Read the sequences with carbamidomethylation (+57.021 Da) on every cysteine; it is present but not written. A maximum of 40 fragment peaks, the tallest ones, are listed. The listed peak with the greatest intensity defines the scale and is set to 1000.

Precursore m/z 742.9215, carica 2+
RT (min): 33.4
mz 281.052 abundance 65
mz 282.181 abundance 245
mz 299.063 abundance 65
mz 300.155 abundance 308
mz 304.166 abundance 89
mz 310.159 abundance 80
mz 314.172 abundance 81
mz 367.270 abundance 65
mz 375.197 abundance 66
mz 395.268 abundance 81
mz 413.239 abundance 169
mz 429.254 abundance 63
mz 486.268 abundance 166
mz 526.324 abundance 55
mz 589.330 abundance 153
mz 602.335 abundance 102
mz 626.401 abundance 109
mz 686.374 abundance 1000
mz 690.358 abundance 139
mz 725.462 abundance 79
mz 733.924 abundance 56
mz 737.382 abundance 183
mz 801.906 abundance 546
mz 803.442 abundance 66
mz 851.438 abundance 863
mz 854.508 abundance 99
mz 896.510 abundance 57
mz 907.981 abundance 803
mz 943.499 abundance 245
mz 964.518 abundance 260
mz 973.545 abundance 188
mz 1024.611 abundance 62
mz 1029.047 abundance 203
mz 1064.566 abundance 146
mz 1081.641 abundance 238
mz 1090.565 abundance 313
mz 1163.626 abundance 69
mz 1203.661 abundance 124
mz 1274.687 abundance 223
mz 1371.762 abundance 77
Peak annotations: 486.268 -> y(5), 690.358 -> y(7) +GF, 803.442 -> y(8) +L, 973.545 -> y(10) +GL, 1371.762 -> y(14), 413.239 -> b(4), 733.924 -> precursor-H2O^2+, 300.155 -> internal LAD
Matches:
  LLADVGLLGFPNAGK	0.90
Error: -7.7 ppm
Bond coverage: 6 of 14
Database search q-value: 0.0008
From protein: GTPase Obg (obg, Q1DC95)
Taxon: Myxococcus xanthus
Observed mass: 1483.828 Da
Stretches of unproven order: L2-D4, G6-L7, G9-F10, P11-K15

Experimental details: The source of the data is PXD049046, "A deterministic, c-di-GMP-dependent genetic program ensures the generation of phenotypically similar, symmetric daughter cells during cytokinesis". Taxonomy: Myxococcus xanthus. Conditions of this sample: material: cells; treatment: biotin 100 µM and cephalexin 35 µg/ml; time: 4 h; medium: 1% CTT liquid medium; extract: streptavidin enrichment of biotinylated proteins, on-bead tryptic digest. The digesting enzyme was trypsin. Spectra from Orbitrap Exploris 480, fragmentation method HCD.